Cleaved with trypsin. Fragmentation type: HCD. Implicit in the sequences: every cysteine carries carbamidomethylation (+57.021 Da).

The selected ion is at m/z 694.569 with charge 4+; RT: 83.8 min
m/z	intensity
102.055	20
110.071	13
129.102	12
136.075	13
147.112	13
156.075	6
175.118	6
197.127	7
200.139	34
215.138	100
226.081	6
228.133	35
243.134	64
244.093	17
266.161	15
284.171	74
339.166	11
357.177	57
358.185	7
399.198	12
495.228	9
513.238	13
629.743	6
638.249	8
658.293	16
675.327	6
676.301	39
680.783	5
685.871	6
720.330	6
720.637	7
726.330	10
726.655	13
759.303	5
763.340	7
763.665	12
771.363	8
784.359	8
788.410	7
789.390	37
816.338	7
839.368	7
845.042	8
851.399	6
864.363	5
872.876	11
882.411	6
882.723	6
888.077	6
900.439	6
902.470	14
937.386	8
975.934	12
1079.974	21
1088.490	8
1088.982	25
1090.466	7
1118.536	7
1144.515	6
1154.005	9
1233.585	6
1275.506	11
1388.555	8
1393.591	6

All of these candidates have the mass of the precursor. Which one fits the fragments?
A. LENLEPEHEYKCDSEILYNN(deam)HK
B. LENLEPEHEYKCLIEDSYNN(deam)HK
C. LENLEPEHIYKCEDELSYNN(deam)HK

Answer: A, LENLEPEHEYKCDSEILYNN(deam)HK. b and y ions matched: 19 for A, 15 for B and 13 for C.

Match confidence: 98%
Peak labels:
* 102.055 = E immonium
* 110.071 = H immonium
* 129.102 = y1-H2O+
* 136.075 = Y immonium
* 147.112 = y1+
* 200.139 = internal NL-CO
* 215.138 = a2+
* 226.081 = internal EN-H2O
* 228.133 = internal NL
* 243.134 = b2+
* 244.093 = internal EN
* 266.161 = y2-H2O+
* 284.171 = y2+
* 339.166 = b3-H2O+
* 357.177 = b3+
* 399.198 = y3+
* 495.228 = y4-H2O+
* 513.238 = y4+
* 676.301 = y5+
* 726.330 = y17+++
* 763.340 = b12-NH3++
* 784.359 = internal PEHEYK
* 789.390 = y6+
* 845.042 = y20+++
* 864.363 = b14-NH3++
* 872.876 = b14++
* 888.077 = y21+++
* 902.470 = y7+
* 937.386 = b15++
* 975.934 = y15++
* 1079.974 = y17-H2O++
* 1088.982 = y17++
* 1118.536 = y9+
* 1144.515 = y18-H2O++
* 1233.585 = y10+
* 1393.591 = y11+